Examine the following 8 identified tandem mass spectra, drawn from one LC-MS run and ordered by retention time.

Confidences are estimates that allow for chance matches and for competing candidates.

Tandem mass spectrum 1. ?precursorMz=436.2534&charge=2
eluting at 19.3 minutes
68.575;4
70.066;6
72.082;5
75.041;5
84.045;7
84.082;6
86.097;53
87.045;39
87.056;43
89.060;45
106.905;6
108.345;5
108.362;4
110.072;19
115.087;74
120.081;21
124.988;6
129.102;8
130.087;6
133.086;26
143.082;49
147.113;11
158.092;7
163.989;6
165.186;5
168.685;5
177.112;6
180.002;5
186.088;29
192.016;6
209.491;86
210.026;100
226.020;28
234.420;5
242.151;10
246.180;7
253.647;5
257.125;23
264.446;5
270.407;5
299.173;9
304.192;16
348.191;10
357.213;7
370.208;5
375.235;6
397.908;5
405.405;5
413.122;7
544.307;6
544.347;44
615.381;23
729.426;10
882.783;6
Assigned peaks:
| m/z | ion |
|---|---|
| 147.113 | y1+ +K |
| 246.180 | y2+ +V |
| 544.347 | y5+ +GLQ |
| 615.381 | y6+ +A |
| 729.426 | y7+ +N |
| 143.082 | b2+ +AA |
| 257.125 | b3+ +N |
| 129.102 | y1-H2O+ |
| 130.087 | y1-NH3+ |
| 357.213 | y3-NH3+ |
| 115.087 | a2+ |
| 242.151 | int. AGL |
| 299.173 | int. GLQ |
| 370.208 | int. AGLQ |
| 72.082 | immonium V |
| 84.045 | immonium Q-NH3 |
| 84.082 | immonium K-NH3 |
| 86.097 | immonium L/I |
| 87.056 | immonium N |
Plausible peptides:
1) AANAGLQVK [almost certain, 99%]
Precursor error: -0.1 ppm
Matched intensity: 42%
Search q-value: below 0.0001
Measured neutral mass: 870.492 Da

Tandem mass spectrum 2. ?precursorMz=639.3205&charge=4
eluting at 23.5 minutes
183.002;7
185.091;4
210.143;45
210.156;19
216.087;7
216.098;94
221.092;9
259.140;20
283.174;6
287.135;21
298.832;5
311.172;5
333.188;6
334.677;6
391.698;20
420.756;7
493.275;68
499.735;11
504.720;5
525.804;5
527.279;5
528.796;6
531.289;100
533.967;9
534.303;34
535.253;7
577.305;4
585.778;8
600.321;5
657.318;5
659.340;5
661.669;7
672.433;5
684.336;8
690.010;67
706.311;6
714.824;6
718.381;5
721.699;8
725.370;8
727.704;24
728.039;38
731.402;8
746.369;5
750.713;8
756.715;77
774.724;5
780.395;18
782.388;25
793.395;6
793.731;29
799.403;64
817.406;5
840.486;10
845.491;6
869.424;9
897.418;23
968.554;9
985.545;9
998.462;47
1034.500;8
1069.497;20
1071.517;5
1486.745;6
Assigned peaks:
| m/z | ion |
|---|---|
| 333.188 | y3+ +TGR |
| 531.289 | y5+ +PT |
| 334.677 | y6++ +H |
| 725.370 | y7+ +G |
| 782.388 | y8+ +G |
| 391.698 | y8++ |
| 897.418 | y9+ +D |
| 998.462 | y10+ +T |
| 499.735 | y10++ |
| 1069.497 | y11+ +A |
| 535.253 | y11++ |
| 585.778 | y12++ +T |
| 714.824 | y15++ +SGN |
| 869.424 | y18++ +PLV |
| 1034.500 | y21++ +SSR |
| 690.010 | y21+++ |
| 727.704 | y22+++ +L |
| 756.715 | y23+++ +S |
| 780.395 | y24+++ +A |
| 799.403 | y25+++ +G |
| 216.098 | b3+ +SAG |
| 287.135 | b4+ +A |
| 817.406 | b9+ |
| 706.311 | y15-NH3++ |
| 259.140 | a4+ |
| 728.039 | y22+++ iso1 |
Plausible peptides:
1) SAGASLSSRPLVSGNTATDGGHPTTGR [almost certain, 99%]
Precursor error: -0.1 ppm
Matched intensity: 65%
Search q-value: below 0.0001
Measured neutral mass: 2553.253 Da

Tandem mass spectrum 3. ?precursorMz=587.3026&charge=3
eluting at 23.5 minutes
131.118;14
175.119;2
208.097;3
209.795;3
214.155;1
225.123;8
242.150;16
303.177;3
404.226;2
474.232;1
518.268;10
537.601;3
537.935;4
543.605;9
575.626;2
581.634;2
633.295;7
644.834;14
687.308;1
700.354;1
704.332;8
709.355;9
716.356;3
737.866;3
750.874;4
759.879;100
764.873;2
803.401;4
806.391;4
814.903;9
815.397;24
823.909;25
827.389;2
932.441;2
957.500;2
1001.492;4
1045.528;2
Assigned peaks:
| m/z | ion |
|---|---|
| 175.119 | y1+ +R |
| 303.177 | y3+ +GA |
| 404.226 | y4+ +T |
| 518.268 | y5+ +N |
| 633.295 | y6+ +D |
| 704.332 | y7+ +A |
| 803.401 | y8+ +V |
| 932.441 | y9+ +E |
| 1045.528 | y10+ +L |
| 644.834 | y12++ +SR |
| 709.355 | y13++ +E |
| 759.879 | y14++ +T |
| 823.909 | y15++ +Q |
| 242.150 | b2+ +IQ |
| 957.500 | b8+ |
| 687.308 | y7-NH3+ |
| 700.354 | y13-H2O++ |
| 750.874 | y14-H2O++ |
| 814.903 | y15-H2O++ |
| 815.397 | y15-NH3++ |
| 225.123 | b2-NH3+ |
| 214.155 | a2+ |
| 474.232 | int. TESR |
Plausible peptides:
1) IQTESRLEVADNTGAR [almost certain, 99%]
Precursor error: -0.0 ppm
Matched intensity: 82%
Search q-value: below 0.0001
Measured neutral mass: 1758.886 Da

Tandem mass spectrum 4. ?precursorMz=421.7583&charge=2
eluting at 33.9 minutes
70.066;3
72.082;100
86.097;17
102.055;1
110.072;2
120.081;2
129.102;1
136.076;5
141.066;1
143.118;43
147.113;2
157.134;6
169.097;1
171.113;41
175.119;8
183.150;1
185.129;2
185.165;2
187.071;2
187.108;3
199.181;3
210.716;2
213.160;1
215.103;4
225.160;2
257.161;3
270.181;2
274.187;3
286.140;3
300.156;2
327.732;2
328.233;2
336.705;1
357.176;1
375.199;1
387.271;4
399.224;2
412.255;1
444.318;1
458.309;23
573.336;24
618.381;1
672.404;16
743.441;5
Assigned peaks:
| m/z | ion |
|---|---|
| 175.119 | y1+ +R |
| 274.187 | y2+ +V |
| 387.271 | y3+ +L |
| 458.309 | y4+ +A |
| 573.336 | y5+ +D |
| 672.404 | y6+ +V |
| 336.705 | y6++ |
| 743.441 | y7+ +A |
| 171.113 | b2+ +VA |
| 270.181 | b3+ +V |
| 257.161 | y2-NH3+ |
| 143.118 | a2+ |
| 157.134 | int. AL-CO |
| 185.129 | int. AL |
| 185.165 | int. LV-CO |
| 187.071 | int. DA |
| 187.108 | int. VD-CO |
| 213.160 | int. LV |
| 215.103 | int. VD |
| 286.140 | int. AVD |
| 300.156 | int. DAL |
| 357.176 | int. AVDA |
| 399.224 | int. VDAL |
| 72.082 | immonium V |
| 86.097 | immonium L/I |
Plausible peptides:
1) VAVDALVR [almost certain, 99%]
Precursor error: -0.1 ppm
Matched intensity: 90%
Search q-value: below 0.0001
Measured neutral mass: 841.502 Da

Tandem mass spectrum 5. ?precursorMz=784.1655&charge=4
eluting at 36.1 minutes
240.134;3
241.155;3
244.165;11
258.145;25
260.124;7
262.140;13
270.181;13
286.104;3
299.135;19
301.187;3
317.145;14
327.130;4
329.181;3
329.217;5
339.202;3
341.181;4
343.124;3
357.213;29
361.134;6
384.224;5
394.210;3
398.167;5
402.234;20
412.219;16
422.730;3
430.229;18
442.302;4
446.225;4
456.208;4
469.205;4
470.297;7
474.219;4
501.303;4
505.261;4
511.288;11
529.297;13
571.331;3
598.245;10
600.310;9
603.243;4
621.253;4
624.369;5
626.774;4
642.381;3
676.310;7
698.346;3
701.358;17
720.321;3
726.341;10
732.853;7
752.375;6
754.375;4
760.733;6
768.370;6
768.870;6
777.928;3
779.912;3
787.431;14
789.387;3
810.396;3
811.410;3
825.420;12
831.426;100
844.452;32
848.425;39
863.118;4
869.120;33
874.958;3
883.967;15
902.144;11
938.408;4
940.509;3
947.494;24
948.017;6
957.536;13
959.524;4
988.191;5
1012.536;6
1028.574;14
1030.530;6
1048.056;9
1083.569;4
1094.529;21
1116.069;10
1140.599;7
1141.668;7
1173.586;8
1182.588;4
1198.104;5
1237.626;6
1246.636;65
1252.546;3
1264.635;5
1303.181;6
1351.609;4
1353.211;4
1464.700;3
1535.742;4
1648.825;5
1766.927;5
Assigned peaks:
| m/z | ion |
|---|---|
| 262.140 | y2+ +DK |
| 505.261 | y4+ +KD |
| 787.431 | y7+ +PGK |
| 844.452 | y8+ +G |
| 422.730 | y8++ |
| 957.536 | y9+ +I |
| 1028.574 | y10+ +A |
| 571.331 | y11++ +L |
| 777.928 | y15++ |
| 1766.927 | y17+ +PD |
| 883.967 | y17++ |
| 948.017 | y18++ +K |
| 1012.536 | y19++ +E |
| 1048.056 | y20++ +A |
| 1083.569 | y21++ +A |
| 1140.599 | y22++ +N |
| 760.733 | y22+++ |
| 1198.104 | y23++ +D |
| 1246.636 | y24++ +P |
| 831.426 | y24+++ |
| 1303.181 | y25++ +I |
| 869.120 | y25+++ |
| 902.144 | y26+++ +V |
| 260.124 | b3+ +TAS |
| 317.145 | b4+ +G |
| 430.229 | b5+ +I |
| 529.297 | b6+ +V |
| 642.381 | b7+ +I |
| 940.509 | y9-NH3+ |
| 874.958 | y17-H2O++ |
| 1237.626 | y24-H2O++ |
| 299.135 | b4-H2O+ |
| 412.219 | b5-H2O+ |
| 511.288 | b6-H2O+ |
| 624.369 | b7-H2O+ |
| 402.234 | a5+ |
| 501.303 | a6+ |
| 779.912 | precursor-NH3++++ |
| 240.134 | int. EK-H2O |
| 258.145 | int. EK |
| 270.181 | int. GIV |
| 327.130 | int. PDN |
| 329.181 | int. AEK |
| 339.202 | int. AIGP |
| 341.181 | int. KPD |
| 357.213 | int. SGIV |
| 398.167 | int. PDNA |
| 469.205 | int. PDNAA |
| 598.245 | int. PDNAAE |
Plausible peptides:
1) TASGIVIPDNAAEKPDQGEVLAIGPGKKDDK [almost certain, 99%]
Precursor error: +0.8 ppm
Matched intensity: 65%
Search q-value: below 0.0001
Measured neutral mass: 3132.633 Da

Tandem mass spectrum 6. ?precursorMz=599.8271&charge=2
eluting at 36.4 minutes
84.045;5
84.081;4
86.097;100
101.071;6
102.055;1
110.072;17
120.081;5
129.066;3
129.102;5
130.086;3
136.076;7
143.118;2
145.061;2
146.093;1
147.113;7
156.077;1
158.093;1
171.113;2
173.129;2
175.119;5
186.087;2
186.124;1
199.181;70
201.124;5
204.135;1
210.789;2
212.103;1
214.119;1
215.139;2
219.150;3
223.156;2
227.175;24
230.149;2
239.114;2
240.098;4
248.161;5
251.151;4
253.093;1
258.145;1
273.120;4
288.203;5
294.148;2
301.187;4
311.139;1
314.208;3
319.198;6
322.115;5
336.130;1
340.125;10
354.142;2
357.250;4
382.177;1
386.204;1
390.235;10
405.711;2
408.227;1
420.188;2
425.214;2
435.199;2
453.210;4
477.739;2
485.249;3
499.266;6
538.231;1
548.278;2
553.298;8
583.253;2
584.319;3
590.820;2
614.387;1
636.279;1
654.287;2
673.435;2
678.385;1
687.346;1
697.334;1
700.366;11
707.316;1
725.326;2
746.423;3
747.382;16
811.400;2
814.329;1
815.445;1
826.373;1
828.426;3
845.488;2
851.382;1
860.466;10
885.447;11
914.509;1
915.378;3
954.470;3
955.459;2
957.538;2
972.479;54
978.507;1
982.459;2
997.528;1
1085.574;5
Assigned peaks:
| m/z | ion |
|---|---|
| 147.113 | y1+ +K |
| 248.161 | y2+ +T |
| 319.198 | y3+ +A |
| 390.235 | y4+ +A |
| 553.298 | y5+ +Y |
| 700.366 | y6+ +F |
| 828.426 | y7+ +Q |
| 885.447 | y8+ +G |
| 972.479 | y9+ +S |
| 227.175 | b2+ +LL |
| 314.208 | b3+ +S |
| 129.102 | y1-H2O+ |
| 130.086 | y1-NH3+ |
| 230.149 | y2-H2O+ |
| 301.187 | y3-H2O+ |
| 811.400 | y7-NH3+ |
| 405.711 | y7-H2O++ |
| 954.470 | y9-H2O+ |
| 955.459 | y9-NH3+ |
| 477.739 | y9-H2O++ |
| 199.181 | a2+ |
| 590.820 | precursor-H2O++ |
| 145.061 | int. SG |
| 158.093 | int. GQ-CO |
| 173.129 | int. LS-CO |
| 186.087 | int. GQ |
| 201.124 | int. LS |
| 258.145 | int. LSG |
| 273.120 | int. SGQ |
| 311.139 | int. FY |
| 382.177 | int. FYA |
| 386.204 | int. LSGQ |
| 420.188 | int. SGQF |
| 453.210 | int. FYAA |
| 84.045 | immonium Q-NH3 |
| 84.081 | immonium K-NH3 |
| 86.097 | immonium L/I |
| 101.071 | immonium Q |
| 120.081 | immonium F |
| 136.076 | immonium Y |
Plausible peptides:
1) LLSGQFYAATK [almost certain, 99%]
Precursor error: +0.2 ppm
Matched intensity: 69%
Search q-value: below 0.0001
Measured neutral mass: 1197.640 Da

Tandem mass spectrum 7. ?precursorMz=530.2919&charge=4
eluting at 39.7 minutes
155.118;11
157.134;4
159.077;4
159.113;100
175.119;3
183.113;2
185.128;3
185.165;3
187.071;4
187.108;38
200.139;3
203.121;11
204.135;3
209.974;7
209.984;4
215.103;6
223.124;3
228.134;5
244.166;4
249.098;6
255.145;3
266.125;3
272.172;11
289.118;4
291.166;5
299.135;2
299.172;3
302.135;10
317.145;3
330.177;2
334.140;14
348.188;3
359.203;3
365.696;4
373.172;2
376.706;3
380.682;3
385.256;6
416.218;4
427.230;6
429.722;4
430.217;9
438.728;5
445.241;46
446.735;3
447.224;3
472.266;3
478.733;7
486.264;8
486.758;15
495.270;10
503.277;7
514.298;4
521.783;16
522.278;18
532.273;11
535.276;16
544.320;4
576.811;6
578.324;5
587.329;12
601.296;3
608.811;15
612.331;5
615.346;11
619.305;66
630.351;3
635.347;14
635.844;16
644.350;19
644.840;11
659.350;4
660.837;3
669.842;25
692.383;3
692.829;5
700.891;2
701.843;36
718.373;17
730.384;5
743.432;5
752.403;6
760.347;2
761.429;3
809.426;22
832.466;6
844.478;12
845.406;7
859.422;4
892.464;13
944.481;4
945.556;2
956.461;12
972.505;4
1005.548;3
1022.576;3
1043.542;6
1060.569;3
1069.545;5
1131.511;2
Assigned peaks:
| m/z | ion |
|---|---|
| 204.135 | y2+ +GK |
| 291.166 | y3+ +S |
| 348.188 | y4+ +G |
| 445.241 | y5+ +P |
| 223.124 | y5++ |
| 532.273 | y6+ +S |
| 619.305 | y7+ +S |
| 718.373 | y8+ +V |
| 266.125 | b2+ +QH |
| 438.728 | b8++ |
| 495.270 | b9++ +L |
| 1060.569 | b10+ +A |
| 587.329 | b11++ +L |
| 644.350 | b12++ +N |
| 700.891 | b13++ +L |
| 187.108 | y2-NH3+ |
| 330.177 | y4-H2O+ |
| 427.230 | y5-H2O+ |
| 601.296 | y7-H2O+ |
| 844.478 | y18-H2O++ |
| 249.098 | b2-NH3+ |
| 760.347 | b7-NH3+ |
| 380.682 | b7-NH3++ |
| 859.422 | b8-NH3+ |
| 429.722 | b8-H2O++ |
| 430.217 | b8-NH3++ |
| 972.505 | b9-NH3+ |
| 486.264 | b9-H2O++ |
| 486.758 | b9-NH3++ |
| 1043.542 | b10-NH3+ |
| 521.783 | b10-H2O++ |
| 522.278 | b10-NH3++ |
| 578.324 | b11-H2O++ |
| 635.347 | b12-H2O++ |
| 635.844 | b12-NH3++ |
| 692.383 | b13-NH3++ |
| 157.134 | int. LA-CO |
| 185.128 | int. LA |
| 200.139 | int. LN-CO |
| 228.134 | int. LN |
| 299.135 | int. PGSG |
| 299.172 | int. ALN |
Plausible peptides:
1) QHFVAHGVLALNLVSSPGSGK [almost certain, 99%]
Precursor error: +0.2 ppm
Matched intensity: 46%
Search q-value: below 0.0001
Measured neutral mass: 2117.138 Da

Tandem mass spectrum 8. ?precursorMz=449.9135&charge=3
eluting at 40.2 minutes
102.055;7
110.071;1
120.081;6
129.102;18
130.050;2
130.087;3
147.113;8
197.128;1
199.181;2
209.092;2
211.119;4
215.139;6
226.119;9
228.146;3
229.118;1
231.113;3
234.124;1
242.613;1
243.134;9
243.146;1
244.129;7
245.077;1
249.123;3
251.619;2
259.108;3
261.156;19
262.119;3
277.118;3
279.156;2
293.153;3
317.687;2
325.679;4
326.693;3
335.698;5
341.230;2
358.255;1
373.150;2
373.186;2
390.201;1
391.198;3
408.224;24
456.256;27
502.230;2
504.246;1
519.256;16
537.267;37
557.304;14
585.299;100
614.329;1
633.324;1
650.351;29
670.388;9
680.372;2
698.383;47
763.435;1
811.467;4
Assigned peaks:
| m/z | ion |
|---|---|
| 147.113 | y1+ +K |
| 261.156 | y2+ +N |
| 408.224 | y3+ +F |
| 537.267 | y4+ +E |
| 650.351 | y5+ +I |
| 325.679 | y5++ |
| 763.435 | y6+ +I |
| 228.146 | b2+ +AR |
| 341.230 | b3+ +I |
| 456.256 | b4+ +D |
| 585.299 | b5+ +E |
| 293.153 | b5++ |
| 698.383 | b6+ +I |
| 811.467 | b7+ +I |
| 129.102 | y1-H2O+ |
| 130.087 | y1-NH3+ |
| 243.146 | y2-H2O+ |
| 244.129 | y2-NH3+ |
| 391.198 | y3-NH3+ |
| 519.256 | y4-H2O+ |
| 633.324 | y5-NH3+ |
| 211.119 | b2-NH3+ |
| 680.372 | b6-H2O+ |
| 557.304 | a5+ |
| 670.388 | a6+ |
| 215.139 | int. EI-CO |
| 229.118 | int. ID |
| 234.124 | int. FN-CO |
| 243.134 | int. EI |
| 245.077 | int. DE |
| 249.123 | int. EF-CO |
| 259.108 | int. EF-H2O |
| 262.119 | int. FN |
| 277.118 | int. EF |
| 390.201 | int. IEF |
| 504.246 | int. IEFN |
| 102.055 | immonium E |
| 120.081 | immonium F |
Plausible peptides:
1) ARIDEIIEFNK [almost certain, 99%]
Precursor error: -0.6 ppm
Matched intensity: 91%
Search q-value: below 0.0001
Measured neutral mass: 1346.719 Da

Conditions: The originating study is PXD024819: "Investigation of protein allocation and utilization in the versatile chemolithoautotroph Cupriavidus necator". Organism of origin: Cupriavidus necator H16. Sample details: strain: H16 (DSM 428); genome: GCA_000009285.2; material: whole cells; setting: chemostat steady state; medium: minimal medium, ammonium limitation (fructose carbon source); dilution rate: 0.20 per hour. Cleaved with trypsin. These are HCD spectra acquired on Q Exactive HF.